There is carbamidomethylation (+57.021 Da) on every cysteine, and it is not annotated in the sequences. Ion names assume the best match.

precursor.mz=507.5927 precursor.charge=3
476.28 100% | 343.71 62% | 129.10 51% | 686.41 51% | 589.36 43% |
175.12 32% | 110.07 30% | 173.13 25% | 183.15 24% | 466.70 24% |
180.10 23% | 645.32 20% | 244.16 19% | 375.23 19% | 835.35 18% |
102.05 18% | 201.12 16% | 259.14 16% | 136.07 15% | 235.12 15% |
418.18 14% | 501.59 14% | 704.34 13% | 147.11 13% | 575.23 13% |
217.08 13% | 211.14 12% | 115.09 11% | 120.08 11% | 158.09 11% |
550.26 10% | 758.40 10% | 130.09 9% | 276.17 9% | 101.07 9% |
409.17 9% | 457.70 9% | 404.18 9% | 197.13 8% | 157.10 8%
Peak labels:
mz,ion
175.12,y1+
276.17,y2+
375.23,y3+
476.28,y4+
589.36,y5+
686.41,y6+
343.71,y6++
704.34,y12++
835.35,b7+
418.18,b7++
466.70,b8++
158.09,y1-NH3+
259.14,y2-NH3+
197.13,b2-CH4SO+
409.17,b7-H2O++
457.70,b8-H2O++
501.59,p-H2O+++
173.13,internal-TV-CO
183.15,internal-PL-CO
201.12,internal-TV
211.14,internal-PL
217.08,internal-ES
102.05,immonium E
Putative peptide: IM[+15.9949]KDDESPLTVTR [very strong, 99%]
Modifications: oxidation on M2; Formula: C63H109N17O24S; Calculated mass: 1519.7552 Da; Error: +0.7 ppm; Share of listed intensity explained: 67%; Backbone bonds with an ion: 7 of 12; Taxon: Brugia malayi; Observed mass: 1519.756 Da; Order not fixed by the main ion series: M2-S7

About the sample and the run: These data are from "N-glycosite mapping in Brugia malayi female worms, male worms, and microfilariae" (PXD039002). Organism: Brugia malayi. Recorded for this sample: material: whole worms; time: adult male; treatment: PNGase F deglycosylation in 18O water; extract: total tryptic peptides (no enrichment). The peptides come from proteins digested with trypsin. Instrument of acquisition: Q Exactive.